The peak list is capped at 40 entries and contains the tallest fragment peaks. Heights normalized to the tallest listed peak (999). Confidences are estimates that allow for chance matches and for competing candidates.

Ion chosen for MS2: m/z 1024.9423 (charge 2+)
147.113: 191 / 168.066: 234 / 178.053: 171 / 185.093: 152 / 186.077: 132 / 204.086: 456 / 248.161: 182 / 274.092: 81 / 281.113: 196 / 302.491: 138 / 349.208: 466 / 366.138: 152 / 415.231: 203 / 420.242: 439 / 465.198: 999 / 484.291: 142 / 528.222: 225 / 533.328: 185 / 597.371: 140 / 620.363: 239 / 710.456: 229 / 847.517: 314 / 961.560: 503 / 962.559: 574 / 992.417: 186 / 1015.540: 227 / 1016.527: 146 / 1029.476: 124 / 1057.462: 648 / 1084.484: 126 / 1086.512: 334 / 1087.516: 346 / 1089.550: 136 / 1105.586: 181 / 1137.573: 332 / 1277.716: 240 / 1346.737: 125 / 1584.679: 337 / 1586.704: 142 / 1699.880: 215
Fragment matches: 281.113 [y2], 465.198 [y4], 528.222 [int. PQC(+57.02)AA], 992.417 [y9], 1029.476 [a8], 1057.462 [b8], 1584.679 [b13]
Shortlist: {"KLYDYC(+57.02)DVPQC(+57.02)AAPSFD": 0.60}
Observed mass: 2047.870 Da

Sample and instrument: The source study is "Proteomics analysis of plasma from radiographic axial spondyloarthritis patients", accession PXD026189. Biological source: Homo sapiens. Conditions of this sample: material: depleted plasma; treatment: adalimumab; clinical group: axial spondyloarthritis, non-responder. Digestion was done with trypsin. Spectrometer: Q Exactive HF.